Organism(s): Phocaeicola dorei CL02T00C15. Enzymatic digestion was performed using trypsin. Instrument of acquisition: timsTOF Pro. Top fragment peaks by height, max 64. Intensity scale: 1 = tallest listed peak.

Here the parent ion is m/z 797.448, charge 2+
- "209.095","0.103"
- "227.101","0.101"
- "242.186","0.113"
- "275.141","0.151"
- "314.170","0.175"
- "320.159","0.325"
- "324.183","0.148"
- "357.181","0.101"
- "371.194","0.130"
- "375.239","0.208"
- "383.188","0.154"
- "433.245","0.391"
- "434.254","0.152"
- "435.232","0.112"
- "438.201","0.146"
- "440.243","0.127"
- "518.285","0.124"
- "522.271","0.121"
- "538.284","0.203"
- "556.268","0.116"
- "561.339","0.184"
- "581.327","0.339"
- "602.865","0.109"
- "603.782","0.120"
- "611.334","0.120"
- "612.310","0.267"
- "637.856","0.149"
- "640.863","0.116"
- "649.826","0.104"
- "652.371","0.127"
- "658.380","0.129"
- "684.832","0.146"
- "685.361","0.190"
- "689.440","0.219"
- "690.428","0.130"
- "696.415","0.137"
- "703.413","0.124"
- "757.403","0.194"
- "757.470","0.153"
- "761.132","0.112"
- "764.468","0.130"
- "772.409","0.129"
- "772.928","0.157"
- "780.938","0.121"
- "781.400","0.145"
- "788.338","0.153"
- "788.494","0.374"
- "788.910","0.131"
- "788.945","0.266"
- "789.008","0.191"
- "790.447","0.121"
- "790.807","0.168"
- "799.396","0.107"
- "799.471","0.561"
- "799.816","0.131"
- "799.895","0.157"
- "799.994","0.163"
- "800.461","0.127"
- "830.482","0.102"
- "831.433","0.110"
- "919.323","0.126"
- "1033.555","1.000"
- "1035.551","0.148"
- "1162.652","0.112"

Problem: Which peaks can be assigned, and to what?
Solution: y4 538.284, y7++ +DII 440.243, y9 +PG 1033.555, y10++ +K 581.327, b3 +GYV 320.159, b4 +L 433.245, b5 +K 561.339, b6 +P 658.380, prec-NH3++ 788.945

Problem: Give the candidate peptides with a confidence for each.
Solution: GYVLKPGDIIYLDK
Reliability: 98%
Could also be: none

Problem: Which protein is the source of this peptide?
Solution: Peptidoglycan hydrolase (FSA04_13290, A0A5C6L238), residues 229 to 242; it is shared, with other genes numbering 2.

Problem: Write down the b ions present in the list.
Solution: b3, b4, b5 and b6.

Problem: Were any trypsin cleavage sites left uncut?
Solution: It has none.